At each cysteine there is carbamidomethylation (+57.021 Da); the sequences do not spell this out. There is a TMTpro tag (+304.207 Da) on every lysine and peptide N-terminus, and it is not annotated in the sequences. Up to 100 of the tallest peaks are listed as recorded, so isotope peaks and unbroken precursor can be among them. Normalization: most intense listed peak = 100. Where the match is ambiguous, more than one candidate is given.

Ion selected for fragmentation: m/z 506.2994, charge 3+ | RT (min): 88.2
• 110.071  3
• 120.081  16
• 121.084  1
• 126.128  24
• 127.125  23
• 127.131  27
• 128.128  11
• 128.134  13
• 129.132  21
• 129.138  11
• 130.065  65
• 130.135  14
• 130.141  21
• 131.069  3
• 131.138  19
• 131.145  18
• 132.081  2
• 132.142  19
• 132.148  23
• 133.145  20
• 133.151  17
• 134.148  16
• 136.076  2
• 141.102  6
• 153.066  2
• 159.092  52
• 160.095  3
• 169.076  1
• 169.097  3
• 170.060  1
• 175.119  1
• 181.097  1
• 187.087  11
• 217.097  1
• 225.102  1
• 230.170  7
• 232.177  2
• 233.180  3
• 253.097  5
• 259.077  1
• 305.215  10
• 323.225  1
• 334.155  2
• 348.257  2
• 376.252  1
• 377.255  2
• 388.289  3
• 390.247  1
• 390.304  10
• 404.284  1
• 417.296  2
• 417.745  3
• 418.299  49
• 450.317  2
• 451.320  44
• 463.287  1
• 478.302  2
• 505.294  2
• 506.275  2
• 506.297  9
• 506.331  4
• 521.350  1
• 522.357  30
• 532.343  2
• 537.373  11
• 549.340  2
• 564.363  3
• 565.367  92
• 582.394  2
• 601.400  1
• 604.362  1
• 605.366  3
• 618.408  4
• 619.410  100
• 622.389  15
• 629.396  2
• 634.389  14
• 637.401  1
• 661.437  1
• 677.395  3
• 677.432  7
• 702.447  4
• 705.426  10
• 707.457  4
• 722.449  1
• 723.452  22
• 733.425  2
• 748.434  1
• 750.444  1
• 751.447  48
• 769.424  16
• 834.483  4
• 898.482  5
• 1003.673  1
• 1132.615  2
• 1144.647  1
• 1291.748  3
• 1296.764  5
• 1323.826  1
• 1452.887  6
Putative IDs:
1) LFWM(ox)PAK, probability 99%
Chemical formula: C61[13C]14H115N11[15N]4O15S; Calculated monoisotopic mass: 1515.8769 Da; Precursor mass error: -0.3 ppm; Explained intensity: 76%; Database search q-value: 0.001; Protein: Sodium-driven chloride bicarbonate exchanger (Slc4a10, Q80ZA5); Taxon: Rattus norvegicus; Measured neutral mass: 1515.876 Da; Order taken from the database: none
Peaks accounted for:
120.08  immonium F
121.08  immonium F+i
126.13  reporter ion
127.13  reporter ion
127.13  reporter ion
128.13  reporter ion
128.13  reporter ion
129.13  reporter ion
129.14  reporter ion
130.14  reporter ion
130.14  reporter ion
131.14  reporter ion
131.15  reporter ion
132.14  reporter ion
132.15  reporter ion
133.15  reporter ion
133.15  reporter ion
134.15  reporter ion
141.10  internal PA-CO
159.09  immonium W
160.10  immonium W+i
169.10  internal PA
305.22  intact tag
334.16  internal FW
390.30  a_1
418.30  b_1
451.32  y_1
506.30  precursor^3
522.36  y_2
537.37  a_2
565.37  b_2
601.40  y_3-H2O
619.41  y_3
702.45  y_4-CH4SO
723.45  a_3
748.43  y_4-H2O
751.45  b_3
834.48  b_4-CH4SO
898.48  b_4

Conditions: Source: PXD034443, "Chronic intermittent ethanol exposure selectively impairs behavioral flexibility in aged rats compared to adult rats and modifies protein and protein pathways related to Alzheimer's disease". The specimen is from Rattus norvegicus. Conditions of this sample: material: hippocampus; time: young adult (8 weeks old at start); tmt mix: ethanol gavage and water gavage rats; fraction: 2. Digestion of the proteins employed trypsin. Recorded on Q Exactive HF.